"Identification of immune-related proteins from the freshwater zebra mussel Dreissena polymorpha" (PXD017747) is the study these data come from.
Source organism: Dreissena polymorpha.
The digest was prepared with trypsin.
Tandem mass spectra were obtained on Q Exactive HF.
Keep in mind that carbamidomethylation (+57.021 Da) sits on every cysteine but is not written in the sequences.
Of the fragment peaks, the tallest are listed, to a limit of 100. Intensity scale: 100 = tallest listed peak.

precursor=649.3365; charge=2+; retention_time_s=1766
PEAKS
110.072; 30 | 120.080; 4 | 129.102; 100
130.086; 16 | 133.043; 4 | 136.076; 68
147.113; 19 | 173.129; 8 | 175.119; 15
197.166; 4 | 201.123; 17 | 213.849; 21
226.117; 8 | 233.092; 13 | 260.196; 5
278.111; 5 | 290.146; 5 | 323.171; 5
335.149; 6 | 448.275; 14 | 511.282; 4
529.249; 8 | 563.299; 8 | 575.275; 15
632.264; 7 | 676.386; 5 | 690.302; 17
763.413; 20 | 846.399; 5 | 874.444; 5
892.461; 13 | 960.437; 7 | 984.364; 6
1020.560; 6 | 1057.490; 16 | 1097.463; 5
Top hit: YNKESIDSTLK - 99%
Formula: C56H92N14O21
Precursor error: +1.8 ppm
Intensity explained: 55%
Cleavages seen: 8 of 10
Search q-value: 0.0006
From protein: Vitellogenin domain-containing protein (DPMN_085284, A0A9D3YGL5)
Position in protein: 1390-1400
Species: Dreissena polymorpha
Precursor neutral mass: 1296.658 Da
Residues whose order the peaks leave open: Y1-N2, S8-T9
Peak labels: 129.102 -> y1-H2O | 136.076 -> imm Y | 763.413 -> y7 | 147.113 -> y1 | 130.086 -> y1-NH3 | 448.275 -> y4 | 892.461 -> y8 | 563.299 -> y5 | 1020.560 -> y9 | 278.111 -> b2 | 260.196 -> y2 | 676.386 -> y6 | 874.444 -> y8-H2O